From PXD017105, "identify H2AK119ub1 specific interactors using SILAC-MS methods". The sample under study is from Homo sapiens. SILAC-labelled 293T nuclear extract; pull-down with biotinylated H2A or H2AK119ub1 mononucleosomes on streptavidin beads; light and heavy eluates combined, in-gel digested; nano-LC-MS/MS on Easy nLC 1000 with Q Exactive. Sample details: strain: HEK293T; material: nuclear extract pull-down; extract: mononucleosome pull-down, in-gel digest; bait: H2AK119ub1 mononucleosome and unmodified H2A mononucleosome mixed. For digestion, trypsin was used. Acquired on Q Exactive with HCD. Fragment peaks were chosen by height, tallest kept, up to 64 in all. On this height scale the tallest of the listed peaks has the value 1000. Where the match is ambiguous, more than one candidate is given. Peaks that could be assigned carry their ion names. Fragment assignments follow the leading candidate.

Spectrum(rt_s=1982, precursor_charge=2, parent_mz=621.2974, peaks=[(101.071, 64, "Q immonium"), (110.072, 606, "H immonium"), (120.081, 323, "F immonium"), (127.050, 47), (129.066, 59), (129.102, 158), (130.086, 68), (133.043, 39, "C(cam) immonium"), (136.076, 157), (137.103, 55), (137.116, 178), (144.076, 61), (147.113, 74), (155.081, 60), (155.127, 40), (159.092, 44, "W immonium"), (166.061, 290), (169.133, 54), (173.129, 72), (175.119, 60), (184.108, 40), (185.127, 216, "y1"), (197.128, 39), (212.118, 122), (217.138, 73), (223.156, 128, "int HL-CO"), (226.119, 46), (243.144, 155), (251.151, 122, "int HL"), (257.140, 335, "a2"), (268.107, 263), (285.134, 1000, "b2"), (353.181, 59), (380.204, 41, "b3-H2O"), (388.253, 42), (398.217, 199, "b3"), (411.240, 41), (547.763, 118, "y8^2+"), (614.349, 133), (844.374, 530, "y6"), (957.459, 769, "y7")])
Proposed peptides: {"FHLGQC[Carbamidomethyl]QWR[Label:13C(6)15N(4)]": "99%"}
Chemical formula: C49[13C]6H78N14[15N]4O13S
Calculated monoisotopic mass: 1240.5799 Da
Precursor mass error: +0.3 ppm
Bond coverage: 4 of 8
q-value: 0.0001
Protein: Histone acetyltransferase KAT8 (KAT8, Q9H7Z6)
Protein's organism: Homo sapiens
Order taken from the database: G4-W8